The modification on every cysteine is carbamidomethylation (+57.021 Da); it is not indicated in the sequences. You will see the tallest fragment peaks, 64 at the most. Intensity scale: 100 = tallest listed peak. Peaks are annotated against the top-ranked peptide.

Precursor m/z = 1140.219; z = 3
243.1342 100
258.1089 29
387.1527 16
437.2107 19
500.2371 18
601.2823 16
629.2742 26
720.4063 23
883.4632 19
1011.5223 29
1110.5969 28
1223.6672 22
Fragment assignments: 437.21 (y(3) +FDR), 720.41 (y(6) +AVI), 883.46 (y(7) +Y), 1011.52 (y(8) +Q), 1110.60 (y(9) +V), 1223.67 (y(10) +L), 243.13 (b(2) +IE), 500.24 (b(5) +AGE), 629.27 (b(6) +E), 601.28 (a(6)), 258.11 (int. EQ), 387.15 (int. EQE)
Sequence: IEAGEELTEIEQETHDYAHLVQYAVIFDR
Certainty: very likely, 90%
Lower-ranked matches: none found
Mods: none; Theoretical neutral mass: 3417.6365 Da

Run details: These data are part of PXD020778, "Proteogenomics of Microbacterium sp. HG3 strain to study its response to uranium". The material is from Microbacterium sp. Sample details: strain: HG3. The proteins underwent trypsin digestion. Source instrument: Q Exactive HF.